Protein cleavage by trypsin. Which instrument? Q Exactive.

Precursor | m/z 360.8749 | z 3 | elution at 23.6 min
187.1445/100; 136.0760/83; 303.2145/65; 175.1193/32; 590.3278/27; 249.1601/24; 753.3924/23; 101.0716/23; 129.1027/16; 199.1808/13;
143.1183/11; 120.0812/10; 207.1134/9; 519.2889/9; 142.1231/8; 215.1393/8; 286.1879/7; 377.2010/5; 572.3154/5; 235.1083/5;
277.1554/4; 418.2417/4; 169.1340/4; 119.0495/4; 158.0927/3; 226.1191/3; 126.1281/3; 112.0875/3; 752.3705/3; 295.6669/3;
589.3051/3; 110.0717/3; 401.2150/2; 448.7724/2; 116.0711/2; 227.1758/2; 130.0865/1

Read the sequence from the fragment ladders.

At charge 3+, a precursor m/z of 360.8749 gives a neutral mass of 1079.603 Da.

Reading the y ions from the C-terminus, with water plus a proton (19.018) as the start:
y1 175.1193: +156.1015 = R
y2 303.2145: +128.0952 = K
y3 418.2417: +115.0272 = possibly D
y4 519.2889: +101.0472 = T
y5 590.3278: +71.0389 = A
y6 753.3924: +163.0646 = Y
What is left from the last y ion to MH+: 327.22 = a gap, left open

The steps fix {327.22}YAT{115.0272}KR, where a mass stands for residues that they leave open.

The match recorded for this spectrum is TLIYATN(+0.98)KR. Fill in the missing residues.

Gap 327.22 -> TLI (327.216)
Gap 115.0272 -> N(+0.98) (115.027)
The whole peptide comes to 1079.598 Da, against 1079.603 measured.

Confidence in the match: 0.99
Interpreted peaks:
- R-17 immonium, 112.0875
- Y immonium, 136.0760
- y1-17, 158.0927
- y1, 175.1193
- a2, 187.1445
- internal LI-28, 199.1808
- internal YA-28, 207.1134
- b2, 215.1393
- internal LI, 227.1758
- internal YA, 235.1083
- internal IY-28, 249.1601
- internal IY, 277.1554
- y2-17, 286.1879
- y5(2+), 295.6669
- y2, 303.2145
- y6(2+), 377.2010
- y3-17, 401.2150
- y3, 418.2417
- y4, 519.2889
- y5-18, 572.3154
- y5, 590.3278
- y6, 753.3924